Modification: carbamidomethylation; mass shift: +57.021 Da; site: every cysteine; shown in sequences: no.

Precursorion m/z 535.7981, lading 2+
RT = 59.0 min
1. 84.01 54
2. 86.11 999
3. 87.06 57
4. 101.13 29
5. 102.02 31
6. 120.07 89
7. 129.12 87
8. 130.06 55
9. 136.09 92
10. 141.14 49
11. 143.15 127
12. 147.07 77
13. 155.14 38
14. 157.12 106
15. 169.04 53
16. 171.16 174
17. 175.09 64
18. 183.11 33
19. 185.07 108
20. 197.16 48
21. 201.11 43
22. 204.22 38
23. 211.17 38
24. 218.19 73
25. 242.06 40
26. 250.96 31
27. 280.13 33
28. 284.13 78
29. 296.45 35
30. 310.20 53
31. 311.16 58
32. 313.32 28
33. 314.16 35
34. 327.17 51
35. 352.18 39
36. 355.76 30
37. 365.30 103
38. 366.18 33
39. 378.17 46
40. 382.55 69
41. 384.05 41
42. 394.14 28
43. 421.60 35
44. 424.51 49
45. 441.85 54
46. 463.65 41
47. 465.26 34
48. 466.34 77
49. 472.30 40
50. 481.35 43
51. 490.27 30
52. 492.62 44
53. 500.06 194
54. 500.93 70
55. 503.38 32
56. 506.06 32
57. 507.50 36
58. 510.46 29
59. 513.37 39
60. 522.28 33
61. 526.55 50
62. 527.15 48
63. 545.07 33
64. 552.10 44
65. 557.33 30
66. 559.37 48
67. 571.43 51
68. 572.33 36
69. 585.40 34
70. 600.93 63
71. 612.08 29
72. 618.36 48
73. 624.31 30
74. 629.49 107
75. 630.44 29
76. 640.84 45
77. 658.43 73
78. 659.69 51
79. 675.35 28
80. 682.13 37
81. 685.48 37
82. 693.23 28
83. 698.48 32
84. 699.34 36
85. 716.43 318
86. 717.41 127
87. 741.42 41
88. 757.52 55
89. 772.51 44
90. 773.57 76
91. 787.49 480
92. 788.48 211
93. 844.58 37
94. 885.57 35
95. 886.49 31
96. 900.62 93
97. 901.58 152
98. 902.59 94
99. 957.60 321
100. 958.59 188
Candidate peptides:
1. LGLASYTFAK, 99%
Calculated mass: 1069.5808 Da
Matched intensity: 36%
Bond coverage: 8 of 9
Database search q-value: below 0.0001
From protein: P-type Cu(+) transporter (PMCAA1, A0A125YSP6)
Observed mass: 1069.582 Da
Annotated peaks: [(218.19, "y2+ +AK"), (365.30, "y3+ +F"), (466.34, "y4+ +T"), (629.49, "y5+ +Y"), (716.43, "y6+ +S"), (787.49, "y7+ +A"), (900.62, "y8+ +L"), (957.60, "y9+ +G"), (171.16, "b2+ +LG"), (129.12, "y1-H2O+"), (698.48, "y6-H2O+"), (143.15, "a2+"), (120.07, "imm. F"), (136.09, "imm. Y"), (366.18, "y3+ isotope"), (630.44, "y5+ isotope"), (717.41, "y6+ isotope"), (788.48, "y7+ isotope"), (958.59, "y9+ isotope")]

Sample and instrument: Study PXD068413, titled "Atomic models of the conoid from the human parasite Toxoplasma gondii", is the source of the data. The sample derives from Toxoplasma gondii. The peptides result from digestion with trypsin. Spectrometer: Orbitrap Eclipse. Fragments were measured at unit resolution, so match them within 0.5 m/z.